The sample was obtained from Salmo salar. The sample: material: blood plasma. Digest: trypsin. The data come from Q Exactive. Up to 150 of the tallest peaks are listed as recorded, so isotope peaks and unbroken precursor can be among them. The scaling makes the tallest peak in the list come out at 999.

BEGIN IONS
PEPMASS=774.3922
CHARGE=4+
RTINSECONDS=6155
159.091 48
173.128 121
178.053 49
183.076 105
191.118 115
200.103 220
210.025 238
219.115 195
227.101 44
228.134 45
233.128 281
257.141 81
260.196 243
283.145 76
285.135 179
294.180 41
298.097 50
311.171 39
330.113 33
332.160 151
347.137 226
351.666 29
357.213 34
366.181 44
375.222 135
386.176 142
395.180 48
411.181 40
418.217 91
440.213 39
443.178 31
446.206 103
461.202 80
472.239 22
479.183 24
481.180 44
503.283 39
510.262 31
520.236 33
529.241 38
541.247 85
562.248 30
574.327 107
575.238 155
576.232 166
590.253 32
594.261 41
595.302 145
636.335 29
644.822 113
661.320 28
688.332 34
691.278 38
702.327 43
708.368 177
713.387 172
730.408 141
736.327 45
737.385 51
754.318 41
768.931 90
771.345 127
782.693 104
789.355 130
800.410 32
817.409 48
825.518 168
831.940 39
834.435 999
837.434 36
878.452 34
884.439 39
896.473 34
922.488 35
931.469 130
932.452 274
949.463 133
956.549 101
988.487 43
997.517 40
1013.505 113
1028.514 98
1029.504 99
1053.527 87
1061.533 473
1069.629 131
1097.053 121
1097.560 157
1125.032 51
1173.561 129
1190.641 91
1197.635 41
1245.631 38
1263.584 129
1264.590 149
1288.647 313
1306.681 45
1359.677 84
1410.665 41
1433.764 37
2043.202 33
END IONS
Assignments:
m/z 183.076: b2-NH3
m/z 200.103: b2
m/z 228.134: internal VQ
m/z 260.196: y2
m/z 330.113: b3-NH3
m/z 332.160: internal APY
m/z 347.137: b3
m/z 357.213: y3-H2O
m/z 375.222: y3
m/z 446.206: b4
m/z 461.202: internal PYAE
m/z 472.239: internal DLKD
m/z 503.283: y4
m/z 510.262: b5-CH4SO
m/z 574.327: y5
m/z 576.232: internal PYAED
m/z 644.822: y11-NH3 2+
m/z 688.332: internal PYAQDL
m/z 702.327: b6
m/z 708.368: y12-H2O 2+
m/z 737.385: y6
m/z 771.345: b7-H2O
m/z 789.355: b7
m/z 817.409: y7-NH3
m/z 834.435: y7
m/z 884.439: b8-H2O
m/z 931.469: y16 2+
m/z 949.463: y8
m/z 1061.533: y18 2+
m/z 1097.053: y19 2+
m/z 1097.560: y19 2+ M+1
m/z 1190.641: y10
m/z 1288.647: y11-NH3
m/z 1433.764: y12
Peptide candidates:
1. AQM[Oxidation]VQQSLAPYAEDLKDKLDPYAQDLK | secure
Formula: C136H216N34O46S | Calculated monoisotopic mass: 3093.5329 Da | Mass error: +2.2 ppm | Matched intensity: 48% | Backbone bonds with an ion: 17 of 26 | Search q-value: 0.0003 | Measured neutral mass: 3093.540 Da